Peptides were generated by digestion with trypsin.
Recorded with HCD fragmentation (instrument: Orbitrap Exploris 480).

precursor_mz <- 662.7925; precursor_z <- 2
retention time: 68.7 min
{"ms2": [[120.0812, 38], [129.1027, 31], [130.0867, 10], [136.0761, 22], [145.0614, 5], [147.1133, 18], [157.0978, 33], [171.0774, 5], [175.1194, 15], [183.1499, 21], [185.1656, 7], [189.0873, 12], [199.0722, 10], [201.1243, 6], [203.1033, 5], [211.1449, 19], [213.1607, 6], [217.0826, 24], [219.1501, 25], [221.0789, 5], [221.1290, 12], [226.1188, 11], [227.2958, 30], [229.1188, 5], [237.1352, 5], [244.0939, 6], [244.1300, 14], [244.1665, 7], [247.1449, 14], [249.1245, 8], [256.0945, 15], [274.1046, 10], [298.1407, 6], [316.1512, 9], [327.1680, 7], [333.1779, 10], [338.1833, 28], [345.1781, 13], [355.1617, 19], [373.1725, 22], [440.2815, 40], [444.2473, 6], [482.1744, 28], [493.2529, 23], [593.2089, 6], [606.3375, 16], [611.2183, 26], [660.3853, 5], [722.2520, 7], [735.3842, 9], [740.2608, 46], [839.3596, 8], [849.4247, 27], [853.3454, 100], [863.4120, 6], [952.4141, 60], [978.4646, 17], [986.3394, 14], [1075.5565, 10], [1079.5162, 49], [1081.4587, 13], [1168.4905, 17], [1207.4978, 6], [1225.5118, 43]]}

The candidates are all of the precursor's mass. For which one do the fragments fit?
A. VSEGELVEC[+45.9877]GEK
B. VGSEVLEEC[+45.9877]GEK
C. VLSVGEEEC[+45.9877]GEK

Candidate B, VGSEVLEEC[+45.9877]GEK.

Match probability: 99%
Fragment annotation: 129.1027 -> a2+, 130.0867 -> y1-NH3+, 145.0614 -> internal-GS, 147.1133 -> y1+, 157.0978 -> b2+, 185.1656 -> internal-VL-CO, 189.0873 -> internal-SE-CO, 199.0722 -> internal-SE-H2O, 201.1243 -> internal-EV-CO, 213.1607 -> internal-VL, 217.0826 -> internal-SE, 226.1188 -> b3-H2O+, 229.1188 -> internal-EV, 244.1300 -> b3+, 256.0945 -> internal-GSE-H2O, 274.1046 -> internal-GSE, 316.1512 -> y3-NH3+, 333.1779 -> y3+, 345.1781 -> a4+, 355.1617 -> b4-H2O+, 373.1725 -> b4+, 482.1744 -> y4+, 593.2089 -> y5-H2O+, 611.2183 -> y5+, 722.2520 -> y6-H2O+, 740.2608 -> y6+, 853.3454 -> y7+, 952.4141 -> y8+, 1081.4587 -> y9+, 1168.4905 -> y10+, 1207.4978 -> y11-H2O+, 1225.5118 -> y11+